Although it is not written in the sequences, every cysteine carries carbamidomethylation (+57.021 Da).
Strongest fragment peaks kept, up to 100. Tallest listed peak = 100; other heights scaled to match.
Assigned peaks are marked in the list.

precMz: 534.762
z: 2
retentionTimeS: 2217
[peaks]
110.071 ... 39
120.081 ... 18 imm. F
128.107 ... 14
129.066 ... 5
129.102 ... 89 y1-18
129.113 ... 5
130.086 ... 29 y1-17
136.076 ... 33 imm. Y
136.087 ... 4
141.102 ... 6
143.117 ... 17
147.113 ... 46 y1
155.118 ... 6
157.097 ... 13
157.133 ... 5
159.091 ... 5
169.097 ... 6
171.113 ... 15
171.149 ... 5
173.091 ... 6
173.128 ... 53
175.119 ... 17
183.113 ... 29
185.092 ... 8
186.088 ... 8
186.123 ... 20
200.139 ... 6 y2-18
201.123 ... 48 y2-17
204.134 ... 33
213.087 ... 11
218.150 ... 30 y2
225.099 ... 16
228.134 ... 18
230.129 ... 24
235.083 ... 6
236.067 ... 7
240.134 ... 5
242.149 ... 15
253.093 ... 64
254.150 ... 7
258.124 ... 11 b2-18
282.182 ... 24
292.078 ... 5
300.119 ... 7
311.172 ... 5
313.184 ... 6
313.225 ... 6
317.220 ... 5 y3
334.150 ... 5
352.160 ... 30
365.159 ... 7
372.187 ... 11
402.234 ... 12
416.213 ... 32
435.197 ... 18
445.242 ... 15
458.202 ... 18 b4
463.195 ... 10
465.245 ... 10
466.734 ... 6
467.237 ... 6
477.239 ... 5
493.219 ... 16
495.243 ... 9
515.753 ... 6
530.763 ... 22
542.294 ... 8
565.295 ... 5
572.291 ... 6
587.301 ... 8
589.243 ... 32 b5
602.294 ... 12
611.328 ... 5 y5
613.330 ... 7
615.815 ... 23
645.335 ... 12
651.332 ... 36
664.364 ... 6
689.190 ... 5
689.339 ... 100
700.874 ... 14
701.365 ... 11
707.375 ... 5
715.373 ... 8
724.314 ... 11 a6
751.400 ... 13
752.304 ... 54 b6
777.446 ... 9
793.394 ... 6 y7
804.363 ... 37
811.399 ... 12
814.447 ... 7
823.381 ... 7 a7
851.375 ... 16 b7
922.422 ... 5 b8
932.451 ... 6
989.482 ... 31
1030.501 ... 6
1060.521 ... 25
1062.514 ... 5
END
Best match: QFAE(-h2o)MYVAK, more likely than not, 75%

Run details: Species listed for the study: Homo sapiens and Mus musculus. Protease: trypsin. Fragmented by HCD.